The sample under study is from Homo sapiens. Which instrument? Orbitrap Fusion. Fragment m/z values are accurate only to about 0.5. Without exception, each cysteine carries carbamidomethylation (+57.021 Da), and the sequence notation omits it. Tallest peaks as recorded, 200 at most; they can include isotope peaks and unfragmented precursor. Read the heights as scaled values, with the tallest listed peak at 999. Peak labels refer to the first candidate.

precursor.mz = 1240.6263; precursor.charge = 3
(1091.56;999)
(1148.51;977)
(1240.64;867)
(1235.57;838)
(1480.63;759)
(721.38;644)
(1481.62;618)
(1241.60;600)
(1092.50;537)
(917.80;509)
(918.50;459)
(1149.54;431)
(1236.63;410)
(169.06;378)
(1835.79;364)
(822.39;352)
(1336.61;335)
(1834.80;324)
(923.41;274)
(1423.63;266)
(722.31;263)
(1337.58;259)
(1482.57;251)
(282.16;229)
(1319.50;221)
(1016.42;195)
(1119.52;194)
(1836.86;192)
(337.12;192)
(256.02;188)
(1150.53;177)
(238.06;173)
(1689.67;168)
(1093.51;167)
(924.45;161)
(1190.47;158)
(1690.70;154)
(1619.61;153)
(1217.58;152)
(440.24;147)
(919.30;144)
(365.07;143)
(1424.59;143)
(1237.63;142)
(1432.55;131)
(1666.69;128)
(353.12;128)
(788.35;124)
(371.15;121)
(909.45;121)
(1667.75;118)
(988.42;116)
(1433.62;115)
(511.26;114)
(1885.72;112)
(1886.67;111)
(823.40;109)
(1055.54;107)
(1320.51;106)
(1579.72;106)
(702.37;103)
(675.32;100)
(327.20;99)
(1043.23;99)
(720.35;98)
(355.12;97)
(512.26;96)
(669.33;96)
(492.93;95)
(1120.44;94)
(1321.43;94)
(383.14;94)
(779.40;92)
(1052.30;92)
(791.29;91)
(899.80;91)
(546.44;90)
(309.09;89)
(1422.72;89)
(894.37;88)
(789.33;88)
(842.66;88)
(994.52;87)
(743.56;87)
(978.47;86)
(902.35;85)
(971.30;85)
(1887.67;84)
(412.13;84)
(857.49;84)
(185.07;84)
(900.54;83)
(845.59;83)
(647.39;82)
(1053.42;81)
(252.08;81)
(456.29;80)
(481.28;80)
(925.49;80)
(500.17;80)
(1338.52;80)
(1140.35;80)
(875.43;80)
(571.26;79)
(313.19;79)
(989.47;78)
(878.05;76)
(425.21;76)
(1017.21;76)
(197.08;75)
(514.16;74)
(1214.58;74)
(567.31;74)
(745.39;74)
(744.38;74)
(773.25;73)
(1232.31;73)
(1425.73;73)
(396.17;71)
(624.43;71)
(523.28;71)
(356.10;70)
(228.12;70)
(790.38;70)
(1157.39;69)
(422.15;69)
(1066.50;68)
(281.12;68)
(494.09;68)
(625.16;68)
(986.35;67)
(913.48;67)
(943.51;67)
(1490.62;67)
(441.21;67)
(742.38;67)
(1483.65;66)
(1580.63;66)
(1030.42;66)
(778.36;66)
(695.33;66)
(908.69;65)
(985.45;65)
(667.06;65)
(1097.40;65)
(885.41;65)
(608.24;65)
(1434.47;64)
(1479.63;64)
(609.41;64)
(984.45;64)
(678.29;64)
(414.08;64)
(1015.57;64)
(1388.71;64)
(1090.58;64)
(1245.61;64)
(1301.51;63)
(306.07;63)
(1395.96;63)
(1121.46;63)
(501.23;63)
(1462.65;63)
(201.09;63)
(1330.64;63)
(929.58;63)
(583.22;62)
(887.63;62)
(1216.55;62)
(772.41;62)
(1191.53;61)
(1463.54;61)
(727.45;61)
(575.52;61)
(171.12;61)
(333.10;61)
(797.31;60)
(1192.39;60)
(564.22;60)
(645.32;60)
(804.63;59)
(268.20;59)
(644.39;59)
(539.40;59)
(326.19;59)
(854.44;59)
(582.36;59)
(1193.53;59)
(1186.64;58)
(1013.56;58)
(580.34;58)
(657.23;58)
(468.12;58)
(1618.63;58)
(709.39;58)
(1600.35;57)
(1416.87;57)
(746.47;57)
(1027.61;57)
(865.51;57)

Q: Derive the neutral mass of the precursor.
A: 3718.857 Da. Working: subtract the proton mass 1.00728 from the m/z, then multiply by 3.

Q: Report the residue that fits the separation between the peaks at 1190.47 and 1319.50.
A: The peaks are 129.03 apart, matching glutamate (E) with residue mass 129.04.

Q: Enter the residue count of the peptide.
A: Residue count: 37.

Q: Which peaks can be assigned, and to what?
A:
| m/z | ion |
|---|---|
| 185.07 | y1 |
| 282.16 | y2 |
| 353.12 | y3 |
| 440.24 | y4 |
| 511.26 | y5 |
| 256.02 | y5^2 |
| 721.38 | y7 |
| 822.39 | y8 |
| 923.41 | y9 |
| 994.52 | y10 |
| 1091.56 | y11 |
| 546.44 | y11^2 |
| 1148.51 | y12 |
| 1235.57 | y13 |
| 1336.61 | y14 |
| 1423.63 | y15 |
| 1480.63 | y16 |
| 1579.72 | y17 |
| 1666.69 | y18 |
| 1834.80 | y20 |
| 917.80 | y20^2 |
| 1016.42 | y22^2 |
| 383.14 | b3 |
| 675.32 | b5 |
| 788.35 | b6 |
| 875.43 | b7 |
| 988.42 | b8 |
| 1119.52 | b9 |
| 1190.47 | b10 |
| 1319.50 | b11 |
| 1432.55 | b12 |
| 1618.63 | b14 |
| 1689.67 | b15 |
| 845.59 | b15^2 |
| 1885.72 | b17 |
| 1027.61 | b19^2 |
| 422.15 | y4-H2O |
| 1217.58 | y13-H2O |
| 1462.65 | y16-H2O |
| 365.07 | b3-H2O |
| 657.23 | b5-H2O |
| 355.12 | a3 |
| 722.31 | y7 isotope |
| 823.40 | y8 isotope |
| 924.45 | y9 isotope |
| 989.47 | b8 isotope |
| 1092.50 | y11 isotope |
| 1149.54 | y12 isotope |
| 1191.53 | b10 isotope |
| 1236.63 | y13 isotope |
| 1320.51 | b11 isotope |
| 1337.58 | y14 isotope |
| 1424.59 | y15 isotope |
| 1433.62 | b12 isotope |
| 1463.54 | y16-H2O isotope |
| 1481.62 | y16 isotope |
| 1580.63 | y17 isotope |
| 1667.75 | y18 isotope |
| 1690.70 | b15 isotope |
| 1835.79 | y20 isotope |
| 1886.67 | b17 isotope |

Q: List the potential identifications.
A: {"MDK[+8.0142]EYLSLMAELGEAPVPASVGSTSGPATTPLASAPR[+10.0083]": "almost certain"}

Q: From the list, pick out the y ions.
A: y1, y2, y3, y4, y5, y7, y8, y9, y10, y11, y12, y13, y14, y15, y16, y17, y18, y20 and y22.

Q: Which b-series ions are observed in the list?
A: b3, b5, b6, b7, b8, b9, b10, b11, b12, b14, b15, b17 and b19.

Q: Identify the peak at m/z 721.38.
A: m/z 721.38, ion y7, the last 7 residues (PLASAPR), charge 1+.